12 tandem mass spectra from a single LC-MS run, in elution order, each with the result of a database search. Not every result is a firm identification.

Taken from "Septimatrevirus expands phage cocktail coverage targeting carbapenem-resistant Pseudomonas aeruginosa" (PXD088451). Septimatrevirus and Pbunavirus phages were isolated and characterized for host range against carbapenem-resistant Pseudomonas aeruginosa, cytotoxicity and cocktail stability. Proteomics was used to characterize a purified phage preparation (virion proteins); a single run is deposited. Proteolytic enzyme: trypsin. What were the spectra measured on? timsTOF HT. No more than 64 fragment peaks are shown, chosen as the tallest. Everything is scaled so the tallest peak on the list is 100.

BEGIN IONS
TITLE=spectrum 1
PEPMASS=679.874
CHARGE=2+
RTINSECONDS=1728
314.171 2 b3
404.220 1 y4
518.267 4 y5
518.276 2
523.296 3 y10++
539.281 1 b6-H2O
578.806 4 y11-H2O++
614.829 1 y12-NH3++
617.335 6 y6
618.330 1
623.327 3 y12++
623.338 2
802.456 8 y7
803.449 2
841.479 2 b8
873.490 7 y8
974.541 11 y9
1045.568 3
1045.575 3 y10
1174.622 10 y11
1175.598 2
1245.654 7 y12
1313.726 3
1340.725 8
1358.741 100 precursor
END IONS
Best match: LAEATAK(+57.02)VNAASR - 0.90
Modified residues: carbamidomethylation on K7
Protein: Internal (Core) protein (A0A6M4B765)
Residues whose order the peaks leave open: A10-R13

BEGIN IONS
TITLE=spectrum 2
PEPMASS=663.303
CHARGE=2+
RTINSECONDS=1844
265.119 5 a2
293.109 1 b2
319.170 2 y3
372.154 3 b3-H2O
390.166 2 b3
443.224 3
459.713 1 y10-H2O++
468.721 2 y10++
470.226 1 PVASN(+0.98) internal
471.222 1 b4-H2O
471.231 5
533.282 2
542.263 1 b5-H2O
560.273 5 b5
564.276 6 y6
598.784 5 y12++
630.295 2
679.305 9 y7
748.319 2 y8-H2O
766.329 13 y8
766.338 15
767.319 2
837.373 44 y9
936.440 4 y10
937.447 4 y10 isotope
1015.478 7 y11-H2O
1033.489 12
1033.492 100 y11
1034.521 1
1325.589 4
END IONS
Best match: EYPVASN(+0.98)GTSSGR - 0.99
Modified residues: deamidation on N7
Residues whose order the peaks leave open: G8-S10, S11-R13

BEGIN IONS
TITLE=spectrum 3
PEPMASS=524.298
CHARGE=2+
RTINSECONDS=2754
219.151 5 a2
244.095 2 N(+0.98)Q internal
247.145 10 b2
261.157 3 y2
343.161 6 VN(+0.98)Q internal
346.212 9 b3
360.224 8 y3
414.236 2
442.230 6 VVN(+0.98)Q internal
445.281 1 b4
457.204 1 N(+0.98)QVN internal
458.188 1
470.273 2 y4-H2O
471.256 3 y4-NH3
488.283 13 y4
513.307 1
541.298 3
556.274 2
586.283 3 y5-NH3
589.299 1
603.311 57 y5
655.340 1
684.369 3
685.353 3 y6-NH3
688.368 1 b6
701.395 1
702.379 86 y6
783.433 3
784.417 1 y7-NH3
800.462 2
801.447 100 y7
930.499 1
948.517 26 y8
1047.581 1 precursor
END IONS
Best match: VFVVN(+0.98)QVNK - 0.99
Modified residues: deamidation on N5
Protein: Uncharacterized protein (A0A6M4B9T0)
Residues whose order the peaks leave open: N8-K9

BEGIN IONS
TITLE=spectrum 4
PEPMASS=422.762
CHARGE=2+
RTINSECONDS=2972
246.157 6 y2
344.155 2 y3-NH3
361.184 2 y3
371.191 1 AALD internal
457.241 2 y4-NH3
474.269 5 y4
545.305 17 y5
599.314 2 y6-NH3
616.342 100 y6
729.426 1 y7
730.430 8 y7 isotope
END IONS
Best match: LIAALDAR picked at isotope +2 - 0.99
Modified residues: none
Protein: Baseplate (A0A6M4B767)
Residues whose order the peaks leave open: A7-R8

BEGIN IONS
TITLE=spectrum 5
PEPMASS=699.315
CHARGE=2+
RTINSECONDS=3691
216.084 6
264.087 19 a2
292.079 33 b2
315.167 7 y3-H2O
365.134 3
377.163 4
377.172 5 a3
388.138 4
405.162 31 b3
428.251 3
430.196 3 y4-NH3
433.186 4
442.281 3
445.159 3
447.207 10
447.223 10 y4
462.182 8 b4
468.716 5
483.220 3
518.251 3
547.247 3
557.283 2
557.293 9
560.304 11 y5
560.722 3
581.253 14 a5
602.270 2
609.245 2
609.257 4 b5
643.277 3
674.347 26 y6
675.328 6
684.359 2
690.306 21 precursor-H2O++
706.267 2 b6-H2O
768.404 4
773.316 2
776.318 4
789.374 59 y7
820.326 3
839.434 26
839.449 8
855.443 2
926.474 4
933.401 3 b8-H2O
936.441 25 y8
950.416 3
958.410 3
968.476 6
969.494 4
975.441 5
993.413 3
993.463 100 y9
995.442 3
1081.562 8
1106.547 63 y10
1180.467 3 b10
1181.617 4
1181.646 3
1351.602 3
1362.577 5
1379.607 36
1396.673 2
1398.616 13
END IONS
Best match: C(+57.02)MLGFN(+0.98)NINDAK - 0.65; or C(+57.02)MLGFNN(+0.98)INDAK - 0.30
Protein: Uncharacterized protein (A0A6M4B9T0)

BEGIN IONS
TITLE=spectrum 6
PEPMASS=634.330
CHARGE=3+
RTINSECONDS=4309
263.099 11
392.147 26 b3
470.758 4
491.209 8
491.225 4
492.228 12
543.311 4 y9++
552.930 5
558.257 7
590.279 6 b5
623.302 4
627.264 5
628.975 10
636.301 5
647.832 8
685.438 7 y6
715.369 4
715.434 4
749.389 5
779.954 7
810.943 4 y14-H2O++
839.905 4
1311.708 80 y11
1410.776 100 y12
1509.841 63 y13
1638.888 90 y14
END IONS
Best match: DFEVVPEERN(+0.98)GLQVLR - 0.85
Modified residues: deamidation on N10
Residues whose order the peaks leave open: D1-F2, P6-E7, E8-N10, G11-R16

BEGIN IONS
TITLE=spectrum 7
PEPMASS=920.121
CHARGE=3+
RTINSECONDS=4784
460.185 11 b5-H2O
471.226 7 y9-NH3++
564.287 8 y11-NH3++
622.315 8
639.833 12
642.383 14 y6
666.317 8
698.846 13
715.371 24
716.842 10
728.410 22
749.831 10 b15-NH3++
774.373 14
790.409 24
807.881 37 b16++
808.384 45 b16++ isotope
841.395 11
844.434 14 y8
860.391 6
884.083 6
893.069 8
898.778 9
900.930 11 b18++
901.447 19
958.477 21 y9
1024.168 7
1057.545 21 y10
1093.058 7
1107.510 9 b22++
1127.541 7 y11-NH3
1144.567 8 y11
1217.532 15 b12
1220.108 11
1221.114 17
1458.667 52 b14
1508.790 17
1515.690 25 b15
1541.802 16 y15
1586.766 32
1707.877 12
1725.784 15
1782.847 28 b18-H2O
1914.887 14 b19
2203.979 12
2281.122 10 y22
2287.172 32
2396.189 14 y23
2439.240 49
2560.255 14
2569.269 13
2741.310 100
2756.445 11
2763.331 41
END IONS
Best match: YGAADGN(+0.98)GHYPLLQGVSVNDSPLDGIK - 0.80

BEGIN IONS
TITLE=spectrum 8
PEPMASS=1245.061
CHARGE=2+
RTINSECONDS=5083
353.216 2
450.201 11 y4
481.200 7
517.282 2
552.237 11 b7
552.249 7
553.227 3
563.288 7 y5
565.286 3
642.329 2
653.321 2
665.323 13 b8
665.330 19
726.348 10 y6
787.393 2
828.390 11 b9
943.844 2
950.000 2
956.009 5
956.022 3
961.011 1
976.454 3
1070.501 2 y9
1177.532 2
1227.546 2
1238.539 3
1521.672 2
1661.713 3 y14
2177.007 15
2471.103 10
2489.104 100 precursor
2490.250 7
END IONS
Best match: GGGEPAT(-18.01)IYFDNSQTGWYLGMDK - 0.20; or GGGE(-18.01)PATIYFDNSQTGWYLGMDK - 0.10

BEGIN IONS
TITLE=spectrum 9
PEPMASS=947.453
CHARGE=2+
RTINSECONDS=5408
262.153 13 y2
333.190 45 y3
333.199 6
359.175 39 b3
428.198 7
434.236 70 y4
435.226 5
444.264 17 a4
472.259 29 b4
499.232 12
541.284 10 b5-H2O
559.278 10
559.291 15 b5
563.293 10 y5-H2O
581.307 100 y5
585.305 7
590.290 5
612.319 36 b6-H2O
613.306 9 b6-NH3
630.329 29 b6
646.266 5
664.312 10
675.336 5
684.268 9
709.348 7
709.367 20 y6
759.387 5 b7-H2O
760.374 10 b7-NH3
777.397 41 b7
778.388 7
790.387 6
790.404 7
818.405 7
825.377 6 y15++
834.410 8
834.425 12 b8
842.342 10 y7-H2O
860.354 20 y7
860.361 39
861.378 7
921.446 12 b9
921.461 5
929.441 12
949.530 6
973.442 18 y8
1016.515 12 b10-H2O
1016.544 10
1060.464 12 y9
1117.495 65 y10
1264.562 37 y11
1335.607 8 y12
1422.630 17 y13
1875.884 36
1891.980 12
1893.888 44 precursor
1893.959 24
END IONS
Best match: MINISAFGSIC(+47.98)QFTASR - 0.90
Modified residues: trioxidation on C11
Protein: Tail fiber protein (A0A6M4B9N9)
Residues whose order the peaks leave open: M1-I2, S16-R17

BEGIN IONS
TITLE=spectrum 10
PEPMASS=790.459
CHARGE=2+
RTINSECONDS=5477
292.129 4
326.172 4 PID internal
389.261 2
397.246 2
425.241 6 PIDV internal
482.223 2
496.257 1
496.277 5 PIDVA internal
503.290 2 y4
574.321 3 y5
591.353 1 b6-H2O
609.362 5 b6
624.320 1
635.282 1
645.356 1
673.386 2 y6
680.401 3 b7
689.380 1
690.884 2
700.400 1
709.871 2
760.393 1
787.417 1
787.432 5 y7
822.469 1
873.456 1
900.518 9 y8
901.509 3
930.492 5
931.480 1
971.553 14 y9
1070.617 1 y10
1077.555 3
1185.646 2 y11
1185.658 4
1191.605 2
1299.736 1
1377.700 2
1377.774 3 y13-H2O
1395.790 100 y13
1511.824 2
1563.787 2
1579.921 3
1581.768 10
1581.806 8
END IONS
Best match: AIPIDVALNVADQLK - 0.99
Modified residues: none
Residues whose order the peaks leave open: A1-I2, P3-I4, D12-K15

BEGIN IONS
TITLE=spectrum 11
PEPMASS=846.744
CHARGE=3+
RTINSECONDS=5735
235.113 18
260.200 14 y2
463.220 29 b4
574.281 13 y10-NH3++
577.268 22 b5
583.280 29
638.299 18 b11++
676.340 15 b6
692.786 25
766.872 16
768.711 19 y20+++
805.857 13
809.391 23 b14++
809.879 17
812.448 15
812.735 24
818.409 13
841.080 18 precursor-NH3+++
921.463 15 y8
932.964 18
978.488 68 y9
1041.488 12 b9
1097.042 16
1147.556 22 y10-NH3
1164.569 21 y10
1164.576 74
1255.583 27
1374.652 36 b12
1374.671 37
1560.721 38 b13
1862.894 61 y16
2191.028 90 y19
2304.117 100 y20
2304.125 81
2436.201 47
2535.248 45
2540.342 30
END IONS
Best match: SFIN(+0.98)NVPHMSFVWGDDNVAFLK - 0.95
Modified residues: deamidation on N4
Residues whose order the peaks leave open: S1-F2, P7-M9, S10-F11, D15-F20, L21-K22

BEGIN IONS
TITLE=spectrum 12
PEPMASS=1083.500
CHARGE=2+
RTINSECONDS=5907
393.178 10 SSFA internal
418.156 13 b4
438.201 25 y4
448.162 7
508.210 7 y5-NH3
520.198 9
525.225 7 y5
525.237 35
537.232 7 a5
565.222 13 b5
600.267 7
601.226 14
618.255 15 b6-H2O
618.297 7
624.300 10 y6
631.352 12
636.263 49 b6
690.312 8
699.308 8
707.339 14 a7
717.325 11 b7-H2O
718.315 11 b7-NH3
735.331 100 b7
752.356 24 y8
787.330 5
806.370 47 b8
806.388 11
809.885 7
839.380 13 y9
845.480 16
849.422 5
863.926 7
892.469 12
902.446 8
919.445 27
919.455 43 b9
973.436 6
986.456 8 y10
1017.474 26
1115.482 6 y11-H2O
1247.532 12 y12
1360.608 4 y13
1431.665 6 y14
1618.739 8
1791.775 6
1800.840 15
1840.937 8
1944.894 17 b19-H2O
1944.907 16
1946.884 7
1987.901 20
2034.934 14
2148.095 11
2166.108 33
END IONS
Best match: STNDFAVAINM(+15.99)FSGAVSSFAN - 0.99
Modified residues: oxidation on M11
Protein: Internal (Core) protein (A0A6M4B765)
Residues whose order the peaks leave open: S1-D4, N10-M11, G14-A15, S18-N21